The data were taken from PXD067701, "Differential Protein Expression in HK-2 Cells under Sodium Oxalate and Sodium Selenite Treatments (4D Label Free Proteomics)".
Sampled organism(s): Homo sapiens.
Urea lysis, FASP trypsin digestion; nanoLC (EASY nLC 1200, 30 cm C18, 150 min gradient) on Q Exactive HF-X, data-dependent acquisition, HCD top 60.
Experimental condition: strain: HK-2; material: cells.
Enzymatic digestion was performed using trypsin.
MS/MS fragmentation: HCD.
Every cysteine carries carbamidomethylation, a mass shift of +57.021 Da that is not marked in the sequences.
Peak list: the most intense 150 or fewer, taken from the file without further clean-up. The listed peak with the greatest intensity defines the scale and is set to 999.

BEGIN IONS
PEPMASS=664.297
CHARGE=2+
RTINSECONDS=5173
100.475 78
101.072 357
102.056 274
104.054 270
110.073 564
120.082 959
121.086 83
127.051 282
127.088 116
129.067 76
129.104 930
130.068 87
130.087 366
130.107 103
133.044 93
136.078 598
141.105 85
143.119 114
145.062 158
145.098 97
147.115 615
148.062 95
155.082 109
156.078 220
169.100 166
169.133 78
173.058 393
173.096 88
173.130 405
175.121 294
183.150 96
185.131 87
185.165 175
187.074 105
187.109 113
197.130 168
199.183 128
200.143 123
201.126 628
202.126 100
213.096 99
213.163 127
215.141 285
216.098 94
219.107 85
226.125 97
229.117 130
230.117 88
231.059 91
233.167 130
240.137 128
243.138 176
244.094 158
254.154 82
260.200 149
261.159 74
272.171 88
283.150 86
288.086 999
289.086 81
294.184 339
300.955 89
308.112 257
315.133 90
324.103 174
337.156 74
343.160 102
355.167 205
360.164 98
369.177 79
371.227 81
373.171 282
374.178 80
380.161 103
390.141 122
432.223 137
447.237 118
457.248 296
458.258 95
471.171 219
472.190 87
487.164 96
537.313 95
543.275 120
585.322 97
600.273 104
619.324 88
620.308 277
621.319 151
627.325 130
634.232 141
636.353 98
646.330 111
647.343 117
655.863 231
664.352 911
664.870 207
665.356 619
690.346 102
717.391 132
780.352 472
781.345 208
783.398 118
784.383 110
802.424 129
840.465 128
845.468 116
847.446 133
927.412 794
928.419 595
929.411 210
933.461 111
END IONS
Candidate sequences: {"GDDIFCYYFK": "very high"}
Modified residues: only the fixed ones; Elemental formula: C63H82N12O18S; Calculated mass: 1326.5591 Da; Intensity explained: 35%; Bond coverage: 8 of 9; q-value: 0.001; Organism: Homo sapiens; Termini: one end was not made by the enzyme; Residues whose order the peaks leave open: G1-D2
Peak assignments: 120.082 immonium F | 121.086 immonium F isotope | 129.104 y1-18 | 130.087 y1-17 | 130.107 y1-18 isotope | 133.044 immonium C(cam) | 136.078 immonium Y | 145.062 a2 | 147.115 y1 | 173.058 b2 | 288.086 b3 | 294.184 y2 | 457.248 y3 | 620.308 y4 | 780.352 y5 | 927.412 y6 | 928.419 y6 isotope